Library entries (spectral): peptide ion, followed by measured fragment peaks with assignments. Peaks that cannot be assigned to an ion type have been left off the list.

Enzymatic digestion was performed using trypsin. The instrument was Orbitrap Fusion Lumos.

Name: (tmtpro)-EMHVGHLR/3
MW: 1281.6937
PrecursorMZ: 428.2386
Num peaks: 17
110.071 100 immonium H
269.106 4 int MH
288.203 7 y2
294.155 10 int HVG
305.213 32 whole tag
351.681 20 b3^2
359.708 13 y6^2
408.235 10 y3-NH3
434.260 54 b1
482.282 74 y4
537.302 11 a2
565.297 86 b2
581.351 54 y5
674.359 4 a3
702.358 8 b3
718.408 13 y6
849.446 10 y7
Chance of being right: 0.98

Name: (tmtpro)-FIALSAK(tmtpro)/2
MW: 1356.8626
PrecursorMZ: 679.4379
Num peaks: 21
305.214 38 whole tag
424.287 31 a1
451.319 50 y1
452.283 100 b1
522.356 33 y2
537.370 10 a2
565.367 65 b2
608.408 6 a3
609.388 69 y3
636.403 79 b3
670.434 6 parent-H2O^2
721.493 10 a4
722.472 41 y4
749.487 63 b4
793.509 61 y5
808.522 3 a5
818.509 8 b5-H2O
836.518 38 b5
889.546 16 b6-H2O
906.594 35 y6
907.553 15 b6
Chance of being right: 0.99